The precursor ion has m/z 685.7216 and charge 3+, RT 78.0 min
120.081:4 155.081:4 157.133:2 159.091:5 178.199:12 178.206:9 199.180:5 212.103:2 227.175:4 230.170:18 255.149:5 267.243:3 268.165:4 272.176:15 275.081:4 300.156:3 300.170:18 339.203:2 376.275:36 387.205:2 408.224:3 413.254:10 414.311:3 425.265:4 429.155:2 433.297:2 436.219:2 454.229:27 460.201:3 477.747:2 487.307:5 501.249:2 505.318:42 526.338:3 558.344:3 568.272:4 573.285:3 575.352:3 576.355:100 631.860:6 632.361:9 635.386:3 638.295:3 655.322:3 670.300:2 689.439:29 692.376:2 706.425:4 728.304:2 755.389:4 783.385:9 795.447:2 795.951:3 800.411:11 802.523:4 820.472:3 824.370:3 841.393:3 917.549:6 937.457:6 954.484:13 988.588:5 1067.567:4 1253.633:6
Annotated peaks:
y1 +K[TMT6plex]: 376.275
y2 +E: 505.318
y3 +A: 576.355
y4 +I: 689.439
y5 +L: 802.523
y6 +D: 917.549
y7 +A: 988.588
b2 +WL: 300.170
b3 +L: 413.254
b4 +L: 526.338
b6 +C[Carbamidomethyl]N: 800.411
b8 +PG: 954.484
b9 +L: 1067.567
b11 +AD: 1253.633
y2-H2O: 487.307
y3-H2O: 558.344
b6-NH3: 783.385
b8-NH3: 937.457
a2: 272.176
internal-PG: 155.081
internal-LL-CO: 199.180
internal-NP: 212.103
internal-LL: 227.175
internal-PGL: 268.165
internal-C[Carbamidomethyl]N: 275.081
internal-LAD: 300.156
internal-PGLA: 339.203
internal-LLC[Carbamidomethyl]: 387.205
internal-C[Carbamidomethyl]NPG: 429.155
internal-PGLAD: 454.229
internal-LLC[Carbamidomethyl]N: 501.249
Imm-W: 159.091
tag ion: 230.170
Assignment: WLLLC[Carbamidomethyl]NPGLADLIAEK[TMT6plex]
Confidence: 0.99
Elemental formula: C92[13C]4H156N21[15N]O25S
Monoisotopic mass: 2054.1437 Da
Mass error: -0.4 ppm
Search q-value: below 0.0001
Protein: Glycogen phosphorylase, liver form (Pygl, Q9ET01)
Protein's organism: Mus musculus
Observed mass: 2054.143 Da
Order not shown by the fragments: W1-L2, C5-N6, P7-G8

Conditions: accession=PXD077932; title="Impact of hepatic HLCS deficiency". The sample analysed here came from Mus musculus. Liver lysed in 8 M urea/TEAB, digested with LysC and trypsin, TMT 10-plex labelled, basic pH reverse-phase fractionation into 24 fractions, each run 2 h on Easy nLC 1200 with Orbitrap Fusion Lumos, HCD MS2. The sample: run type: fraction series; material: liver; genotype: Hlcs floxed; time: 24 h fasted; tmt mix: eGFP-injected control and iCre-injected Hlcs liver knockout; fraction: 12. Proteolysis was carried out with trypsin. The spectra come from Orbitrap Fusion Lumos, and fragmentation was by HCD.